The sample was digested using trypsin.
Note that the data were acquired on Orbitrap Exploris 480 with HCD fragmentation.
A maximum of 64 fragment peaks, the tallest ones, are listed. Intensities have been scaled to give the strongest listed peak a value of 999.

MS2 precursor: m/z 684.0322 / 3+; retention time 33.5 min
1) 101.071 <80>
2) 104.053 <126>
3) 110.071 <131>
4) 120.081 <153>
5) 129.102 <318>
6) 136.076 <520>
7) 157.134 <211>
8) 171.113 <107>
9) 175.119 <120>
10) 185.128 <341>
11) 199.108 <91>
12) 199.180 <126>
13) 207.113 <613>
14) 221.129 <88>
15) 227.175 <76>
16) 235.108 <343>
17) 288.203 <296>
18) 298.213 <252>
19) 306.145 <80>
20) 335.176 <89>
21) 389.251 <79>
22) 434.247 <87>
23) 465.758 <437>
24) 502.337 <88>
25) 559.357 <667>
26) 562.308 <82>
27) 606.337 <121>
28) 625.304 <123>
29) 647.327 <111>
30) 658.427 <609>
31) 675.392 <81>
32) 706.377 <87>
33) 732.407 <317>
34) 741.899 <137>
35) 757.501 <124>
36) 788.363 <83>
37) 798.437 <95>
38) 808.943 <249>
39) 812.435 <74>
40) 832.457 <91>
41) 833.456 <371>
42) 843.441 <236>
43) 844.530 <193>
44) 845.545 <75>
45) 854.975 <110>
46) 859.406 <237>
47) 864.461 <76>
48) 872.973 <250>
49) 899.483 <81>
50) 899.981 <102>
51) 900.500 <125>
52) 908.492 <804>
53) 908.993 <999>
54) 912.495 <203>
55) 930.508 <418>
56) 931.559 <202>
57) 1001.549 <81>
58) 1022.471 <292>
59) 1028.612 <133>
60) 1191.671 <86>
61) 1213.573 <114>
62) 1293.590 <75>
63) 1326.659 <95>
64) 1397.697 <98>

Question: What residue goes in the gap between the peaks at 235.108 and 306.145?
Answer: The interval measures 71.037 and matches alanine (A), residue mass 71.037.

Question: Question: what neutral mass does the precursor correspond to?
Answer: 2049.075 Da, where the mass equals 3 times (m/z − 1.00728).

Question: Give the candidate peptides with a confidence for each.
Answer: AYAQGRPDYPSSVVGLLTR, very high

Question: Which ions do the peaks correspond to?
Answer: 101.071 = Imm-Q | 136.076 = Imm-Y | 171.113 = int(GL) | 175.119 = y1 | 199.180 = int(LL-CO) | 207.113 = a2 | 227.175 = int(LL) | 235.108 = b2 | 306.145 = b3 | 389.251 = y3 | 502.337 = y4 | 559.357 = y5 | 647.327 = b6 | 658.427 = y6 | 757.501 = y7 | 808.943 = y15²⁺ | 844.530 = y8 | 859.406 = b8 | 864.461 = y16-NH3²⁺ | 872.973 = y16²⁺ | 899.483 = y17-H2O²⁺ | 899.981 = y17-NH3²⁺ | 908.492 = y17²⁺ | 908.993 = y17²⁺+i | 931.559 = y9 | 1022.471 = b9 | 1028.612 = y10 | 1191.671 = y11 | 1293.590 = b12

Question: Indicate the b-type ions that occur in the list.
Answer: b2, b3, b6, b8, b9 and b12.

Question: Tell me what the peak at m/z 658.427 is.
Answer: m/z 658.427 corresponds to y6, i.e. the last 6 residues (VGLLTR), charge 1+.

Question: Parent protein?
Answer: Methyltransferase type 11 (Amuc_0618, B2UPH8), residues 13 to 31.